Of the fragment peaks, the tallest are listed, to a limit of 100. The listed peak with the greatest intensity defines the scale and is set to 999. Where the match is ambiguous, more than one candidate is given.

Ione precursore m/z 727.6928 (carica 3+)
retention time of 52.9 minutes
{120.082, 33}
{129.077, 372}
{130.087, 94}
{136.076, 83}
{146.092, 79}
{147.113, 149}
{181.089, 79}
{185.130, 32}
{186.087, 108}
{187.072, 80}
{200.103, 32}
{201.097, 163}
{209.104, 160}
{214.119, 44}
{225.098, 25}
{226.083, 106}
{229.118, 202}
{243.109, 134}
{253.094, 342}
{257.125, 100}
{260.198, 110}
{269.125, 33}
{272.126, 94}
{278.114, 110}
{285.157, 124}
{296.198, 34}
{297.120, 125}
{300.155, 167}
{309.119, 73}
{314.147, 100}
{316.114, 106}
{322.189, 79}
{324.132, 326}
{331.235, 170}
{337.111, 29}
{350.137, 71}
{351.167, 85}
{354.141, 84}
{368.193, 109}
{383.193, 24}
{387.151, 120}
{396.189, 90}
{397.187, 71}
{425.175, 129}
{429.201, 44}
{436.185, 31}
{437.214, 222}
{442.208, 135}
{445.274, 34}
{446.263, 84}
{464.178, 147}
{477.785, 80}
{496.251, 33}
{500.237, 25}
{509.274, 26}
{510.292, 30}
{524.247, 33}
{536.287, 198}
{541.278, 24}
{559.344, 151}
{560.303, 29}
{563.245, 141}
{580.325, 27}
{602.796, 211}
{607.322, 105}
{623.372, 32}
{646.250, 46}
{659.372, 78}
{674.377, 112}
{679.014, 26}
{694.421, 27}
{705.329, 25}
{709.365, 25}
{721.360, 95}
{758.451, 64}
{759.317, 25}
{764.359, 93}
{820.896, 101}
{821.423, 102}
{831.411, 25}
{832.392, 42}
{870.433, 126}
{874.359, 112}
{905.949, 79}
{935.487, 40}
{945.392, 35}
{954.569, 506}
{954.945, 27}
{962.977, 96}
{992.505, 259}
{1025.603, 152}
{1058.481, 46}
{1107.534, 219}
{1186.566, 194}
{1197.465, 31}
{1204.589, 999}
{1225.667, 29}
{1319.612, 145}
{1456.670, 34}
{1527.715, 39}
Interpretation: GAQNAVIAHDPN(deam)GNFDLDALK
Assignment confidence: 99%
Elemental formula: C94H145N27O33 | Calculated monoisotopic mass: 2180.0498 Da | Precursor error: +3.1 ppm | Share of listed intensity explained: 47% | From protein: Carbamoyl phosphate synthase small chain (carA, Q57C28) | Location: 143-163 | Protein's organism: Brucella abortus
Fragment ions:
mz,ion
120.082,imm(F)
130.087,y1-NH3
147.113,y1
257.125,b3
260.198,y2
285.157,internal-NAV
300.155,internal-LDA
314.147,internal-AQN
322.189,internal-IAH
324.132,internal-AHD
331.235,y3
354.141,b4-NH3
425.175,b5-NH3
437.214,internal-IAHD
442.208,b5
446.263,y4
524.247,b6-NH3
541.278,b6
559.344,y5
602.796,y11(2+)
646.250,internal-PN(deam)GNFD
674.377,y6
764.359,y14(2+)
820.896,y15(2+)
870.433,y16(2+)
905.949,y17(2+)
935.487,y8
962.977,y18(2+)
992.505,y9
1107.534,y10
1186.566,y11-H2O
1204.589,y11
1319.612,y12
1456.670,y13
1527.715,y14

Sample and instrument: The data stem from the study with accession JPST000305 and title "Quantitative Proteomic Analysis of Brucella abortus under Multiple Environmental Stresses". The biological source of the sample is Brucella abortus. Recorded for this sample: strain: 104-M; material: cells. Protease used: trypsin. Source instrument: Q Exactive.